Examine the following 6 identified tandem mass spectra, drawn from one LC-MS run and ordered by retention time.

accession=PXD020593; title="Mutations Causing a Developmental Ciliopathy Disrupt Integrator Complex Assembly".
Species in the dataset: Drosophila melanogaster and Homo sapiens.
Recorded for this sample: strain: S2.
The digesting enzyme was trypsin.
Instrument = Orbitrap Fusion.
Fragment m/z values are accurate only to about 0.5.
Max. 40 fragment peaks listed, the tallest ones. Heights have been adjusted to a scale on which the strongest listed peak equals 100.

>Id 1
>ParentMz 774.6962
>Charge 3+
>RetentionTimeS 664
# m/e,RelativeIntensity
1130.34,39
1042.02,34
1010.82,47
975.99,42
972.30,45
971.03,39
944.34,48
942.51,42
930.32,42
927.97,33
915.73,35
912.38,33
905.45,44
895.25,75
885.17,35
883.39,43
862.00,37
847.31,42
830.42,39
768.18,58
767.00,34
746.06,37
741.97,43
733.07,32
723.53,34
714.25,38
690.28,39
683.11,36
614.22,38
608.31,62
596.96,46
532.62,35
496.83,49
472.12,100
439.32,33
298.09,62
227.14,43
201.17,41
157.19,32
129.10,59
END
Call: KHKGDEEAPEAAEEEAEPVEK (90%)
Formula: C97H152N26O40
Bonds covered: 6 of 20
Matched peaks: 472.12 [y4] | 895.25 [b8] | 496.83 [b9²⁺] | 596.96 [b11²⁺] | 930.32 [y8] | 1130.34 [y10] | 714.25 [y13²⁺] | 683.11 [b19³⁺]

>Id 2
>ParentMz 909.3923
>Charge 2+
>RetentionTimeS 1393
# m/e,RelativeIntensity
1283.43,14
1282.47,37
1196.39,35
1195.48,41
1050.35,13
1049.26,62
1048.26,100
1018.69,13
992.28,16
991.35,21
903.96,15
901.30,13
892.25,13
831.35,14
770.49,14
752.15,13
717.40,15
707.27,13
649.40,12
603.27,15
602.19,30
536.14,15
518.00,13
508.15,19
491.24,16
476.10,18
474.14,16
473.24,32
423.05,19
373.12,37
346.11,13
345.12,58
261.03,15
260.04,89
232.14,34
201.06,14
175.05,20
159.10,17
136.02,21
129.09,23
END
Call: SGDIYSFGC(cam)NDEGALGR (99%)
Formula: C75H112N22O29S
Bonds covered: 13 of 16
Matched peaks: 1048.26 [y10] | 260.04 [b3] | 1049.26 [y10 M+1] | 345.12 [y3] | 1195.48 [y11] | 1282.47 [y12] | 373.12 [b4] | 1196.39 [y11 M+1] | 232.14 [y2] | 473.24 [y5] | 602.19 [y6] | 991.35 [y9] | 136.02 [imm Y] | 175.05 [y1] | 508.15 [a5] | 992.28 [y9 M+1] | 536.14 [b5] | 717.40 [y7] | 603.27 [y6 M+1] | 1283.43 [y12 M+1] | 831.35 [y8] | 752.15 [b7-H2O] | 901.30 [precursor-NH3²⁺]

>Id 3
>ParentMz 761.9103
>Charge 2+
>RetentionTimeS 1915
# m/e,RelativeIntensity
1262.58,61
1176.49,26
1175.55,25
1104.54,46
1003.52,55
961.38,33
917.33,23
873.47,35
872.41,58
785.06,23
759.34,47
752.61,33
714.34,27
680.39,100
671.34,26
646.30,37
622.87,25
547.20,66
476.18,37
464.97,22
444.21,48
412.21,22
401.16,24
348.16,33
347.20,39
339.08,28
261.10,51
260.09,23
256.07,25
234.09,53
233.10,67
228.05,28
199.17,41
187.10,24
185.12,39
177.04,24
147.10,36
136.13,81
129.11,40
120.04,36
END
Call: YPSATMLLVAELSK (99%)
Formula: C69H115N15O21S
Bonds covered: 13 of 13
Matched peaks: 680.39 [y13²⁺] | 233.10 [a2] | 547.20 [y5] | 1262.58 [y12] | 872.41 [y8] | 1003.52 [y9] | 234.09 [y2] | 261.10 [b2] | 759.34 [y7] | 1104.54 [y10] | 129.11 [y1-H2O] | 347.20 [y3] | 646.30 [y6] | 476.18 [y4] | 147.10 [y1] | 873.47 [y8 M+1] | 752.61 [precursor-H2O²⁺] | 1176.49 [b11] | 671.34 [y13-H2O²⁺] | 622.87 [y12-H2O²⁺] | 1175.55 [y11] | 401.16 [b4-H2O]

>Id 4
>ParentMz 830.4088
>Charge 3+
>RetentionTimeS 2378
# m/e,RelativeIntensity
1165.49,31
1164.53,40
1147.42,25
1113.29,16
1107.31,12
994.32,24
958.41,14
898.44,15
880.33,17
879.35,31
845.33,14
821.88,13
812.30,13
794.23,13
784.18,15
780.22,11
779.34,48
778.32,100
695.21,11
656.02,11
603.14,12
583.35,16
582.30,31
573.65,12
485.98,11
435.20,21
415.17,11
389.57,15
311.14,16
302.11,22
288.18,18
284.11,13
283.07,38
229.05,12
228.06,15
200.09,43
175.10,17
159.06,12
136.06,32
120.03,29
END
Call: FYTEDGVWDLVGNNTPVFFIR (99%)
Formula: C118H165N27O33
Bonds covered: 10 of 20
Matched peaks: 778.32 [y6] | 779.34 [y6 M+1] | 1164.53 [y10] | 283.07 [a2] | 136.06 [imm Y] | 879.35 [y7] | 1165.49 [y10 M+1] | 582.30 [y4] | 120.03 [imm F] | 435.20 [y3] | 288.18 [y2] | 175.10 [y1] | 880.33 [y7 M+1] | 311.14 [b2] | 1113.29 [b9] | 389.57 [y6²⁺] | 812.30 [b7] | 794.23 [b7-H2O] | 159.06 [imm W] | 695.21 [b6-H2O]

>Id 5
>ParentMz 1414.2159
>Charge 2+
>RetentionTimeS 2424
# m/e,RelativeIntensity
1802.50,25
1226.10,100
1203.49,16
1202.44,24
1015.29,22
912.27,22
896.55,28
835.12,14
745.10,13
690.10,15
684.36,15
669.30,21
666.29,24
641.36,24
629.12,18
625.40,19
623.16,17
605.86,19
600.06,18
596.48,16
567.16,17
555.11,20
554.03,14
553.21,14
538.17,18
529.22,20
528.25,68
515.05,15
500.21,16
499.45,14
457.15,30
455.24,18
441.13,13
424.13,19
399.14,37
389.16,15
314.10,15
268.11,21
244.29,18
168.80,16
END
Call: ATILEIVGDLPDADMAPPENVLFVC(cam)K (90%)
Formula: C126H203N29O40S2
Bonds covered: 8 of 25
Matched peaks: 528.25 [b5] | 399.14 [b4] | 1802.50 [y16] | 1202.44 [y10] | 666.29 [y5] | 641.36 [b6] | 912.27 [b9] | 268.11 [b3-H2O] | 529.22 [b5 M+1] | 623.16 [b6-H2O] | 500.21 [a5] | 1203.49 [y10 M+1] | 389.16 [y3-NH3] | 553.21 [y4]

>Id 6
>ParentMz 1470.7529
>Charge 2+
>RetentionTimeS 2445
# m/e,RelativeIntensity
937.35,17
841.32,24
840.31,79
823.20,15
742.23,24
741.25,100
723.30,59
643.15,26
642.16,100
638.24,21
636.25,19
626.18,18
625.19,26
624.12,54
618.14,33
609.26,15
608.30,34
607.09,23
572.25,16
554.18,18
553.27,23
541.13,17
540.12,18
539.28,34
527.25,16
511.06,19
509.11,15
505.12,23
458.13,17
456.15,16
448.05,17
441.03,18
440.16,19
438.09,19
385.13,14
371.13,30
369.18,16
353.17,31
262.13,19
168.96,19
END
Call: DSPASLAVVPFSAVGITYNNYGVLGWSR (90%)
Formula: C135H202N34O40
Bonds covered: 9 of 27
Matched peaks: 741.25 [b8] | 642.16 [b7] | 840.31 [b9] | 723.30 [b8-H2O] | 624.12 [b7-H2O] | 618.14 [y5] | 371.13 [b4] | 625.19 [b7-H2O M+1] | 643.15 [b7 M+1] | 742.23 [b8 M+1] | 841.32 [b9 M+1] | 505.12 [y4] | 262.13 [y2] | 448.05 [y3] | 458.13 [b5] | 937.35 [y8 or b10]